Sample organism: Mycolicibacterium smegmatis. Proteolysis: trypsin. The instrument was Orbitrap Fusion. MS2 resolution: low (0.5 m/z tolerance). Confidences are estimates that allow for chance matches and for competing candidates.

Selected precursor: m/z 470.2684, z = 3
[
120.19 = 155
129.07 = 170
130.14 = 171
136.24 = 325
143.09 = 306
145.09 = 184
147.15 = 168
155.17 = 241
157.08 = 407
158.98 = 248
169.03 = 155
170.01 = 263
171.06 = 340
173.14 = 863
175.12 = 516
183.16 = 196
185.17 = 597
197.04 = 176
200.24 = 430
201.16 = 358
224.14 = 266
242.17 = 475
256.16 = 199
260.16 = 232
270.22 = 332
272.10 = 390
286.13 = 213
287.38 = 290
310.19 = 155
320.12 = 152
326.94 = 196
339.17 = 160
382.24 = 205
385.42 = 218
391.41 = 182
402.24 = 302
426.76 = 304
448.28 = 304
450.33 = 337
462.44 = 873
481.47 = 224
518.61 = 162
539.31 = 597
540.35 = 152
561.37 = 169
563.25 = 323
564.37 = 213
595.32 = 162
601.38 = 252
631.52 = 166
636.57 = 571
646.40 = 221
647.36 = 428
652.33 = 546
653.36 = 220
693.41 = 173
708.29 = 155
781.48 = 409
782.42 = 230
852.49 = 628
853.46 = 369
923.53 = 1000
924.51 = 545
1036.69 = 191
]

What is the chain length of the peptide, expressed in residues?
It contains 13 residues.

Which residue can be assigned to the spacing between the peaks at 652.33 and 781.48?
Taking the difference yields 129.15, in agreement with glutamate (E), residue mass 129.04.

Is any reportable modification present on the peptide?
No modification to report.

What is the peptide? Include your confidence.
LSTAIAAELHNLR
Assignment confidence: near certain

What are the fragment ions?
y1 at 175.12, y3 at 402.24, y4 at 539.31, y5 at 652.33, y5²⁺ at 326.94, y6 at 781.48, y6²⁺ at 391.41, y7 at 852.49, y7²⁺ at 426.76, y8 at 923.53, y8²⁺ at 462.44, y9 at 1036.69, b11²⁺ at 561.37, y1-H2O at 157.08, y6-H2O²⁺ at 382.24, b2-H2O at 183.16, a2 at 173.14, y4 isotope at 540.35, y5 isotope at 653.36, y6 isotope at 782.42, y7 isotope at 853.46, y8 isotope at 924.51

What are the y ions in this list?
y1, y3, y4, y5, y6, y7, y8 and y9.